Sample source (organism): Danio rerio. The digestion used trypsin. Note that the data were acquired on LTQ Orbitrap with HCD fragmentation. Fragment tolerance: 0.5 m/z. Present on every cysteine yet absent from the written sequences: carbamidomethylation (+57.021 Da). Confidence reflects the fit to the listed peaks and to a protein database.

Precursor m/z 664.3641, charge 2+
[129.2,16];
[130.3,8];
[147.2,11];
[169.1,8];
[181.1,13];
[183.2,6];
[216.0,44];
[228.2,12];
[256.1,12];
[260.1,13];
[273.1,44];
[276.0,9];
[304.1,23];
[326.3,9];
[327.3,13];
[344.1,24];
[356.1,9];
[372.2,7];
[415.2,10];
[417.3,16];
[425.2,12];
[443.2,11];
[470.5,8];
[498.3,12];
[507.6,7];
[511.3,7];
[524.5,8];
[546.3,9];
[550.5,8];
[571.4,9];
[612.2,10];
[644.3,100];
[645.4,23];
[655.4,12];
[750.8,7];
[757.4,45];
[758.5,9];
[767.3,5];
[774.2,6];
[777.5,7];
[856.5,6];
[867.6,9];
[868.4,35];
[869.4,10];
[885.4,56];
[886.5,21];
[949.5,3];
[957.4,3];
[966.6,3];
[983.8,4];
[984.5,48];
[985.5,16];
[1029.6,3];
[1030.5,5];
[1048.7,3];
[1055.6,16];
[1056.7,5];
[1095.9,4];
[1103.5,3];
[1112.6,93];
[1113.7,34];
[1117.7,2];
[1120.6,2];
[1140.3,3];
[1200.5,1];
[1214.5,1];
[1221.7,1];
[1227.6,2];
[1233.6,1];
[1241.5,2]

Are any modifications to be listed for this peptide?
No, nothing to report.

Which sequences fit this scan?
1. SQGAVQLPASELK: 99%

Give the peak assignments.
m/z 147.2: y1
m/z 216.0: b2
m/z 256.1: b3-NH3
m/z 260.1: y2
m/z 273.1: b3
m/z 344.1: b4
m/z 372.2: y3-NH3
m/z 415.2: a5
m/z 425.2: b5-H2O
m/z 443.2: b5
m/z 644.3: y6
m/z 645.4: y6 iso1
m/z 655.4: p-H2O^2
m/z 757.4: y7
m/z 758.5: y7 iso1
m/z 868.4: y8-NH3
m/z 869.4: y8-NH3 iso1
m/z 885.4: y8
m/z 886.5: y8 iso1
m/z 966.6: y9-H2O
m/z 984.5: y9
m/z 985.5: y9 iso1
m/z 1055.6: y10
m/z 1056.7: y10 iso1
m/z 1112.6: y11
m/z 1113.7: y11 iso1